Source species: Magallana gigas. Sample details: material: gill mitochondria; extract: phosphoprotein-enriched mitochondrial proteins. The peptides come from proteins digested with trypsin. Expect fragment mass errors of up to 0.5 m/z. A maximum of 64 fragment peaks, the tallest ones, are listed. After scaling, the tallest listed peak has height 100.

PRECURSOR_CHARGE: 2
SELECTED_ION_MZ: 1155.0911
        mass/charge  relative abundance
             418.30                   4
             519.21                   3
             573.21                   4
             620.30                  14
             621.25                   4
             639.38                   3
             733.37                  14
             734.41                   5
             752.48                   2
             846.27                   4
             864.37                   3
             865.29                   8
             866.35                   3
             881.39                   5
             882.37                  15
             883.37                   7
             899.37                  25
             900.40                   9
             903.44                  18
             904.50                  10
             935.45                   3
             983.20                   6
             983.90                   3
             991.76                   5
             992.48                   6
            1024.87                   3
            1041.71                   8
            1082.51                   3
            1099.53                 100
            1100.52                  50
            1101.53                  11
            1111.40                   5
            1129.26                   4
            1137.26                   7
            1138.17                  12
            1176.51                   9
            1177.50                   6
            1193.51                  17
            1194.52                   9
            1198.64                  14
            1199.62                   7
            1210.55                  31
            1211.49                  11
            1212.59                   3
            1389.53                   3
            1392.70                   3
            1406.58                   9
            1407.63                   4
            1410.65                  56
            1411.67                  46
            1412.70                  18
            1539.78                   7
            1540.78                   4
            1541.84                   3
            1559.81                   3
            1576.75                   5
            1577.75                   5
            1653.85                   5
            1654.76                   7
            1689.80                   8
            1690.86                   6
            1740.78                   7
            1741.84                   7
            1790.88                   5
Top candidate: NIVNQSNEPDVPVGLLTTENR
Estimated confidence: very strong
Competing matches: none in contention
Modified residues: none
Chemical formula: C97H161N29O36
Calculated mass: 2308.1659 Da
Precursor mass error: +0.8 ppm
Bond coverage: 12 of 20
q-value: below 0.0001
Precursor neutral mass: 2308.168 Da
Ion assignments: {"418.30": "y_3+", "519.21": "y_4+", "620.30": "y_5+", "621.25": "y_5+ isotope", "639.38": "b_6-NH3+", "733.37": "y_6+", "734.41": "y_6+ isotope", "881.39": "b_8-H2O+", "882.37": "b_8-NH3+", "883.37": "b_8-NH3+ isotope", "899.37": "b_8+", "900.40": "b_8+ isotope", "903.44": "y_8+", "904.50": "y_8+ isotope", "1041.71": "y_19++", "1082.51": "y_10-NH3+", "1099.53": "y_10+", "1100.52": "y_10+ isotope", "1111.40": "b_10+", "1193.51": "b_11-NH3+", "1194.52": "b_11-NH3+ isotope", "1198.64": "y_11+", "1199.62": "y_11+ isotope", "1210.55": "b_11+", "1211.49": "b_11+ isotope", "1389.53": "b_13-NH3+", "1392.70": "y_13-H2O+", "1406.58": "b_13+", "1407.63": "b_13+ isotope", "1410.65": "y_13+", "1411.67": "y_13+ isotope", "1539.78": "y_14+", "1540.78": "y_14+ isotope", "1559.81": "b_15-NH3+", "1576.75": "b_15+", "1577.75": "b_15+ isotope", "1653.85": "y_15+", "1689.80": "b_16+", "1690.86": "b_16+ isotope", "1740.78": "y_16+", "1741.84": "y_16+ isotope", "1790.88": "b_17+"}